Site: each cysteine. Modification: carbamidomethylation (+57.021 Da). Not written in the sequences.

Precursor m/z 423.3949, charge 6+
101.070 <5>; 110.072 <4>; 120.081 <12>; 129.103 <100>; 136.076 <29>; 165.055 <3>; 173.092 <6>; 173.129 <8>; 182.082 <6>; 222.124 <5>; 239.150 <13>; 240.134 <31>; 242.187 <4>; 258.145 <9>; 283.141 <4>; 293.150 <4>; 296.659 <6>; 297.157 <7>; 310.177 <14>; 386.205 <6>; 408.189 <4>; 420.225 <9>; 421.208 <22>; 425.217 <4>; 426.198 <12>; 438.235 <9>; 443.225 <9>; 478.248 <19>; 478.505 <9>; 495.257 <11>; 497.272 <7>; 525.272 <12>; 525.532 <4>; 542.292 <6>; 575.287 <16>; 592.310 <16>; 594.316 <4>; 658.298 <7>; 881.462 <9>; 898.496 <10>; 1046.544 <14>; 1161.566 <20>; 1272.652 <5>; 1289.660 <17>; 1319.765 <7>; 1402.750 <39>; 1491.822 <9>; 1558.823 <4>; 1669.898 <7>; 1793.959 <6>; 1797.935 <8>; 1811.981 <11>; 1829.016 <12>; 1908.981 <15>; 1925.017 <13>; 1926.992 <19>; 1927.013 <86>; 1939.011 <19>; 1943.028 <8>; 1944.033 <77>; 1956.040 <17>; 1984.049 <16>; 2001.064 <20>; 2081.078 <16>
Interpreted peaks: 182.08 y1 +Y; 310.18 y2 +K; 438.24 y3 +Q; 495.26 y4 +G; 592.31 y5 +P; 296.66 y5 2+; 258.15 b2 +KE; 386.21 b3 +Q; 443.23 b4 +G; 542.29 b5 +V; 898.50 b8 +LKD; 1829.02 b15; 1944.03 b16 +D; 293.15 y2-NH3; 420.23 y3-H2O; 421.21 y3-NH3; 575.29 y5-NH3; 240.13 b2-H2O; 425.22 b4-H2O; 426.20 b4-NH3; 525.27 b5-NH3; 1811.98 b15-NH3; 1927.01 b16-NH3; 2081.08 b18-NH3; 242.19 int(LK); 283.14 int(PGQ); 101.07 imm(Q); 110.07 imm(H); 120.08 imm(F); 136.08 imm(Y)
Assignment: KEQGVLKDFLKNHKYDPGQKY (confident, 99%)
Mods: none
Calculated monoisotopic mass: 2534.3282 Da
Bond coverage: 11 of 20
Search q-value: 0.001
Species: Mus musculus

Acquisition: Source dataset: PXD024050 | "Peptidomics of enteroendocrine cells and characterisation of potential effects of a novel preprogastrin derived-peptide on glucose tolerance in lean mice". Origin (species): Mus musculus. Peptides analyzed as is, no protease digest. The instrument was Q Exactive.